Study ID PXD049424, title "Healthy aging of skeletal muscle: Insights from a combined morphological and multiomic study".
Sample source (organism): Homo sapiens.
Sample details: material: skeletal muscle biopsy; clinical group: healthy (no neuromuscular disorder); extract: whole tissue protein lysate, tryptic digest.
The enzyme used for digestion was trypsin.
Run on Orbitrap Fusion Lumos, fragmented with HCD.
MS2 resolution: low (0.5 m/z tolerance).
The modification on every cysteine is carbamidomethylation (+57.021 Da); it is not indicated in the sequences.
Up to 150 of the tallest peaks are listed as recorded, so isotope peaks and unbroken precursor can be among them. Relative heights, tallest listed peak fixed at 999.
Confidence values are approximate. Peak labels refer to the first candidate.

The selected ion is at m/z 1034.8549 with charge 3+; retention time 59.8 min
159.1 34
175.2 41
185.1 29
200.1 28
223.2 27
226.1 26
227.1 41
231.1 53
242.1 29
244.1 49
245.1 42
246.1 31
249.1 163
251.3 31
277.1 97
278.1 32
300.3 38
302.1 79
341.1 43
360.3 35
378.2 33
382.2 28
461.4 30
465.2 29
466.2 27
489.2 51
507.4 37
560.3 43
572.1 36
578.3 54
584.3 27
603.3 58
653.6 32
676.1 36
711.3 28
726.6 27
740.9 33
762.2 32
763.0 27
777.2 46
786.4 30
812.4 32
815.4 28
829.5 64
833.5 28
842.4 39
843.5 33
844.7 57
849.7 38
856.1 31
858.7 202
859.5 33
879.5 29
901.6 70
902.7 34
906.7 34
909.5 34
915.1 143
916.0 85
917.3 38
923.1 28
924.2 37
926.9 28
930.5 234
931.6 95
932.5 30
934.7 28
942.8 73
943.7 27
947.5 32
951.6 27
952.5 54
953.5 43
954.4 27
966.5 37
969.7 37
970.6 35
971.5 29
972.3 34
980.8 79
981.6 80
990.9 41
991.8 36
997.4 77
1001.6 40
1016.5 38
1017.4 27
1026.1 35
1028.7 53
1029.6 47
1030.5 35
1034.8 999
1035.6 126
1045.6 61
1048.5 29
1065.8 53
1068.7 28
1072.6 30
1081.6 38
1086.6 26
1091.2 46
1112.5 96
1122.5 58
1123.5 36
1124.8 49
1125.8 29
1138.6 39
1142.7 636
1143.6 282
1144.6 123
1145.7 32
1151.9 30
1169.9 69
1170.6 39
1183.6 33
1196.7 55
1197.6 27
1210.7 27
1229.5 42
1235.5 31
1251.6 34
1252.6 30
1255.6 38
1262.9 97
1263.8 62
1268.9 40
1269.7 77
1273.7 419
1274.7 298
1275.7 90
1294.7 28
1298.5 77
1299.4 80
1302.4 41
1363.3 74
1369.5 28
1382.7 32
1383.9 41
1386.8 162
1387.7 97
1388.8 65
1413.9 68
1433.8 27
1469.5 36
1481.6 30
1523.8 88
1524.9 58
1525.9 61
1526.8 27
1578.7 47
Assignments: 175.2 y1, 603.3 y5, 829.5 y7, 930.5 y8, 1045.6 y9, 1142.7 y10, 1273.7 y11, 1386.8 y12, 1523.8 y13, 1112.5 y19^2, 1169.9 y20^2, 1262.9 y21^2, 1298.5 y22^2, 942.8 y24^3, 277.1 b2, 378.2 b3, 578.3 b5, 879.5 b7, 1122.5 b9, 1578.7 b13, 858.7 b14^2, 915.1 b15^2, 980.8 b16^2, 1086.6 b18^2, 1255.6 y11-H2O, 981.6 y17-H2O^2, 360.3 b3-H2O, 249.1 a2, 1028.7 p-H2O^3, 159.1 imm(W), 931.6 y8+i, 1123.5 b9+i, 1143.6 y10+i, 1274.7 y11+i, 1387.7 y12+i, 1524.9 y13+i
Peptide call: LYTEAWDKDKTQVHIMPDTPEIMLAR picked at isotope +1 - leaning, 65%; else LYTEAWDKDKTQ[Deamidated]VHIMPDTPEIMLAR - doubtful, 20%
From protein: Nebulin (NEB, P20929)
Organism: Homo sapiens